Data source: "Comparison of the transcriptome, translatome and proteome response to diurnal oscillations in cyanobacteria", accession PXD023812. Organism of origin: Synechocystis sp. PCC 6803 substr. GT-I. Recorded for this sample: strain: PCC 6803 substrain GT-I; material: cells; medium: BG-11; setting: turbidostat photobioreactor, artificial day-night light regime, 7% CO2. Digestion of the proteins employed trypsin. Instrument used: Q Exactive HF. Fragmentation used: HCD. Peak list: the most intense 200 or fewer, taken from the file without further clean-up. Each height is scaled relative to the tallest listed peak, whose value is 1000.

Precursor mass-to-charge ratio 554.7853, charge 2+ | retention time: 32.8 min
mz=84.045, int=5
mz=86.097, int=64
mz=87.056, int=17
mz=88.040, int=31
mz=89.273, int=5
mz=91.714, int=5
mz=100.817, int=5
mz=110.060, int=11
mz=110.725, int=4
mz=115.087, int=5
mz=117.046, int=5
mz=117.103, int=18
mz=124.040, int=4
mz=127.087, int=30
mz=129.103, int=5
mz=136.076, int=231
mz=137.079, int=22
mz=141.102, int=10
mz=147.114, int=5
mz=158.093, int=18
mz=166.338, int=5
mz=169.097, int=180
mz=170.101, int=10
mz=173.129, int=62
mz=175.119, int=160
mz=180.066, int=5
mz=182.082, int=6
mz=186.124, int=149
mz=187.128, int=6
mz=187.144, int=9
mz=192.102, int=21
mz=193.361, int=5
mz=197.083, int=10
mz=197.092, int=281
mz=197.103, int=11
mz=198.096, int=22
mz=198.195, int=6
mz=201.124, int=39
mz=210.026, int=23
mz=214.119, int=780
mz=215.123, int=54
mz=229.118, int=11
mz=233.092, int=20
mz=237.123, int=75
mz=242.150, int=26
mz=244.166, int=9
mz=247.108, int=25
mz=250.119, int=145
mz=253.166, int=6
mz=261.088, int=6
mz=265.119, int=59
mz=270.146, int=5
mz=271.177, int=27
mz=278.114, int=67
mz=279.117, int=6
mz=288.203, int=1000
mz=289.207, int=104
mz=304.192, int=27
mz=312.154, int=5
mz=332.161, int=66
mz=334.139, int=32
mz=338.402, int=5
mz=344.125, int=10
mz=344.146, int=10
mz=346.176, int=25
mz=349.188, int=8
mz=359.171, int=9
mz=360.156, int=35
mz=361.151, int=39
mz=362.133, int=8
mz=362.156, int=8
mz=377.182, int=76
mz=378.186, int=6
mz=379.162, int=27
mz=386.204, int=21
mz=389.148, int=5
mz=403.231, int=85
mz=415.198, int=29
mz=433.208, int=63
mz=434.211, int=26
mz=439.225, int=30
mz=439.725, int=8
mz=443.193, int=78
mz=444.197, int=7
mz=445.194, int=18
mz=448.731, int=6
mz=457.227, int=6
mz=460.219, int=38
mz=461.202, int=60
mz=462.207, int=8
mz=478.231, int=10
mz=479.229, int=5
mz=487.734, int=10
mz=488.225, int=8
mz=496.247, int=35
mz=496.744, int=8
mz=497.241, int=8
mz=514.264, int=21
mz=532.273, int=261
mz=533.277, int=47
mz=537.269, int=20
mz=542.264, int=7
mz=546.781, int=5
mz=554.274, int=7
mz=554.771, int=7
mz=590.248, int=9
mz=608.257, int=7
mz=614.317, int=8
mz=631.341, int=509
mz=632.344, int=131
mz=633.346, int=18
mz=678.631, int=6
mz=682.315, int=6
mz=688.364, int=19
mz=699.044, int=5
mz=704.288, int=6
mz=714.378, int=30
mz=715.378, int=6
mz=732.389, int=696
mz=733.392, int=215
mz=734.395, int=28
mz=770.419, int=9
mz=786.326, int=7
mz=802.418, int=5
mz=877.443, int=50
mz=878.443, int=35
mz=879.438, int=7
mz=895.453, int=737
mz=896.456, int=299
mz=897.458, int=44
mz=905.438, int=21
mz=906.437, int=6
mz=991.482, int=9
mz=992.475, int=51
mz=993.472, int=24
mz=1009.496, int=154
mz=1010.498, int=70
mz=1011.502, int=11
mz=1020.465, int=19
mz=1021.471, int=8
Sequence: VNYTVEDIR - firm, 99%
Modified residues: none
Molecular formula: C48H77N13O17
Share of listed intensity explained: 87%
Backbone bonds with an ion: 8 of 8
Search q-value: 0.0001
Source protein: DNA-directed RNA polymerase subunit alpha (rpoA, P73297)
Protein positions: 176-184
Species: Synechocystis sp.
Annotated peaks:
- y1, 175.119
- y2, 288.203
- y3, 403.231
- y4, 532.273
- y5, 631.341
- y6, 732.389
- y7, 895.453
- y8, 1009.496
- b2, 214.119
- b3, 377.182
- b4, 478.231
- y1-17, 158.093
- y2-17, 271.177
- y3-17, 386.204
- y4-18, 514.264
- y5-17, 614.317
- y6-18, 714.378
- y7-18, 877.443
- y7-18(2+), 439.225
- y8-18, 991.482
- y8-17, 992.475
- y8-18(2+), 496.247
- b2-17, 197.092
- b3-18, 359.171
- b3-17, 360.156
- b4-18, 460.219
- b4-17, 461.202
- a2, 186.124
- a3, 349.188
- TV-28 internal, 173.129
- TV internal, 201.124
- VE internal, 229.118
- YT-28 internal, 237.123
- YT-18 internal, 247.108
- NY-28 internal, 250.119
- YT internal, 265.119
- NY internal, 278.114
- VED internal, 344.146
- NYT-18 internal, 361.151
- NYT internal, 379.162
- TVED internal, 445.194
- VEDI internal, 457.227
- immonium E-18, 84.045
- immonium L/I, 86.097
- immonium N, 87.056
- immonium D, 88.040
- immonium Y, 136.076
- immonium Y+i, 137.079
- a2+i, 187.128
- b2-17+i, 198.096
- b2+i, 215.123
- NY internal+i, 279.117
- y2+i, 289.207
- NYT-18 internal+i, 362.156
- b3+i, 378.186
- y7-18(2+)+i, 439.725
- b4-17+i, 462.207
- y8-18(2+)+i, 496.744
- y8-18(2+)+2i, 497.241
- y4+i, 533.277
- y5+i, 632.344
- y5+2i, 633.346
- y6-18+i, 715.378
- y6+i, 733.392
- y6+2i, 734.395
- y7-18+i, 878.443
- y7+i, 896.456
- y7+2i, 897.458
- y8-17+i, 993.472
- y8+i, 1010.498
- y8+2i, 1011.502